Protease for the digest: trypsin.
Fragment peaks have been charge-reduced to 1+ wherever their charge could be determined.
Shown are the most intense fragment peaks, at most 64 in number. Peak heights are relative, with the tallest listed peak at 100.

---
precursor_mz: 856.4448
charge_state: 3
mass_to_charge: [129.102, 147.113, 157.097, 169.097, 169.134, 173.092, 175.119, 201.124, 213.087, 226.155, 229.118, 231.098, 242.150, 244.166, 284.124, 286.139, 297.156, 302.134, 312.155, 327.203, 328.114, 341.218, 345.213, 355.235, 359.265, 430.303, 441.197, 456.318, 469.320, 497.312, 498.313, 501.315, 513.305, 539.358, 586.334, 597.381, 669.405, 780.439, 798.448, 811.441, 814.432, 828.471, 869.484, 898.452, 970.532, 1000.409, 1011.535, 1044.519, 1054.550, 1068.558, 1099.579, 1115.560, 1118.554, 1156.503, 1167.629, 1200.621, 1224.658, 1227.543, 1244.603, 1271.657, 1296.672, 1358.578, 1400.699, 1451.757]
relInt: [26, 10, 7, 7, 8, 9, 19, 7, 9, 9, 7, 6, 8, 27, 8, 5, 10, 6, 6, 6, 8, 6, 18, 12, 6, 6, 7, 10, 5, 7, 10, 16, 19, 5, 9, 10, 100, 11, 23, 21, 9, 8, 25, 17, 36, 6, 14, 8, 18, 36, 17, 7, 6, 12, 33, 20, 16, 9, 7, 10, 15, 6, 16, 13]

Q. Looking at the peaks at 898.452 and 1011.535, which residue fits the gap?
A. The peaks are 113.083 apart, matching leucine or isoleucine (L/I) with residue mass 113.084.

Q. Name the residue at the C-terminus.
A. Arginine, symbol R.

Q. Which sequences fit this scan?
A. KPDVESLELGVEATETAEPAPTKR
Confidence: 99%

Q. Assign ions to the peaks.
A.
mz,ion
175.119,y1
501.315,y4
669.405,y6
798.448,y7
869.484,y8
970.532,y9
1099.579,y10
1200.621,y11
1271.657,y12
1400.699,y13
226.155,b2
898.452,b8
1011.535,b9
1068.558,b10
1167.629,b11
1296.672,b12
780.439,y7-H2O
129.102,int GV-CO
157.097,int GV
169.097,int PA
173.092,int AT
201.124,int SL
213.087,int PD
229.118,int VE
231.098,int TE
284.124,int EAT-H2O
286.139,int GVE
302.134,int EAT
312.155,int PDV
327.203,int PTK
441.197,int PDVE

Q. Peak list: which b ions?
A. b2, b8, b9, b10, b11 and b12.

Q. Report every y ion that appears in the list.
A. y1, y4, y6, y7, y8, y9, y10, y11, y12 and y13.

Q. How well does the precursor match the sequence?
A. Compared with the calculated m/z (856.4448), the error amounts to 0.0 ppm.

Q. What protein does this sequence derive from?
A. Muscle M-line assembly protein unc-89 isoform X1 (LOC118270581, A0A9R0D6T7, Spodoptera frugiperda), residues 441 to 464.